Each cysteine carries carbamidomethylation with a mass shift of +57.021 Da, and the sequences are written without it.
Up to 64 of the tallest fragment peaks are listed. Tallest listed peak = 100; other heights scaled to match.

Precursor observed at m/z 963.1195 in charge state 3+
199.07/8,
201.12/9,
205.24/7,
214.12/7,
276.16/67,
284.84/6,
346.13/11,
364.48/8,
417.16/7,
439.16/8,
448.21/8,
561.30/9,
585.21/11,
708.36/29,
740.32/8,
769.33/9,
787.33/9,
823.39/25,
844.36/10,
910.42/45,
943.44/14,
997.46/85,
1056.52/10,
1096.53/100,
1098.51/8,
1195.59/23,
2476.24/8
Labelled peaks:
mz,ion
276.16,y2 +TR
448.21,y4 +GD
561.30,y5 +L
708.36,y6 +F
823.39,y7 +D
910.42,y8 +S
997.46,y9 +S
1096.53,y10 +V
1195.59,y11 +V
417.16,b4
787.33,b8
844.36,b9 +G
943.44,b10 +V
1056.52,b11 +L
585.21,b6-H2O
769.33,b8-H2O
346.13,internal-TED
Best match: EASEGELAGVLGYTEDAVVSSDFLGDTR [0.99]
Mods: none
Monoisotopic mass: 2886.3407 Da
Precursor error: -1.4 ppm
Share of listed intensity explained: 86%
Bond coverage: 14 of 27
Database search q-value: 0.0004
Precursor neutral mass: 2886.337 Da
Order not shown by the fragments: E1-E4, G5-A8, G12-A17, G25-D26, T27-R28

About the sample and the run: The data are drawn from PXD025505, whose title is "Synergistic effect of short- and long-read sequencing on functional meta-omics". Experimental condition: organism: human gut metagenome; material: feces; clinical group: healthy; extract: protein fraction from sequential DNA/RNA/protein extraction, in-gel tryptic digest. Digestion enzyme: trypsin. MS used: Q Exactive HF.